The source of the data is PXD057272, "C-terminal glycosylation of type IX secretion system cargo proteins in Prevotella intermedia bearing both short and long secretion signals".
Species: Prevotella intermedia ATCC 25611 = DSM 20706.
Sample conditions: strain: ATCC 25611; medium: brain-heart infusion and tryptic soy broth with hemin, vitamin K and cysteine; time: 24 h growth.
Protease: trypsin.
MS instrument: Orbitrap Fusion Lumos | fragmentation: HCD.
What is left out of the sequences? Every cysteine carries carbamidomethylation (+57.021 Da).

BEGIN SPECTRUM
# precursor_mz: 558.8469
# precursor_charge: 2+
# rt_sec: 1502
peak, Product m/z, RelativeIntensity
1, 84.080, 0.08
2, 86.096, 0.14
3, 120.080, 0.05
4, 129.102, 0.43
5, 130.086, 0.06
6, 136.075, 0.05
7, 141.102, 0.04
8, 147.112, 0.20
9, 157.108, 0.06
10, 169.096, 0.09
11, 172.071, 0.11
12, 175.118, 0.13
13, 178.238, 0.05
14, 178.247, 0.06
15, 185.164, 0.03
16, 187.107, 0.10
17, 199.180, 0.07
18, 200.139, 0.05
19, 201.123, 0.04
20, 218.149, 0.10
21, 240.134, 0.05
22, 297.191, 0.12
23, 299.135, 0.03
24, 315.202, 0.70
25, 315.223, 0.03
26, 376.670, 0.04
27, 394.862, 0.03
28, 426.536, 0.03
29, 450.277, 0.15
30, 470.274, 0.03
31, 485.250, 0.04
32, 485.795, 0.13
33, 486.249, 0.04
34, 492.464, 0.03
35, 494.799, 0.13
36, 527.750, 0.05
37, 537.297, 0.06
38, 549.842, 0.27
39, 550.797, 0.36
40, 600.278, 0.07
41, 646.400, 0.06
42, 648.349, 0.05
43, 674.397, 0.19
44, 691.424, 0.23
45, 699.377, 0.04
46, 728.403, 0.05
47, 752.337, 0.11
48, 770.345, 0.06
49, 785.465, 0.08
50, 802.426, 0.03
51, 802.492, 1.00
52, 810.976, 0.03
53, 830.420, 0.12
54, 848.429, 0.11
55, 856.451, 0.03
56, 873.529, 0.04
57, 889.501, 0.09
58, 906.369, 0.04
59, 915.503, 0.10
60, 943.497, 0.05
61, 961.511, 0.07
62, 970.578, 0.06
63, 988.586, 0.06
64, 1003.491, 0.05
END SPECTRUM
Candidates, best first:
1. RLFSGLKPAK (confidence 0.90)
Mods: none
Monoisotopic mass: 1115.6815 Da
Mass error: -2.0 ppm
Bond coverage: 4 of 9
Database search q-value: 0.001
Order not fixed by the main ion series: R1-L6
Peak identities:
802.492,b7
315.202,y3
129.102,y1-H2O
549.842,parent-H2O²⁺
147.112,y1
674.397,b6
450.277,b8²⁺
86.096,immonium L/I
485.795,b9²⁺
297.191,y3-H2O
218.149,y2
169.096,internal PA
785.465,b7-NH3
84.080,immonium K-NH3
130.086,y1-NH3
646.400,a6
970.578,b9
120.080,immonium F
200.139,y2-H2O
141.102,internal PA-CO
201.123,y2-NH3
Looks chimeric with: RIAEGATMIR (2+), giving y1 175.118, b4 470.274, y6 648.349, b7 699.377, b8 830.420, y8 848.429, b9 943.497, y9 961.511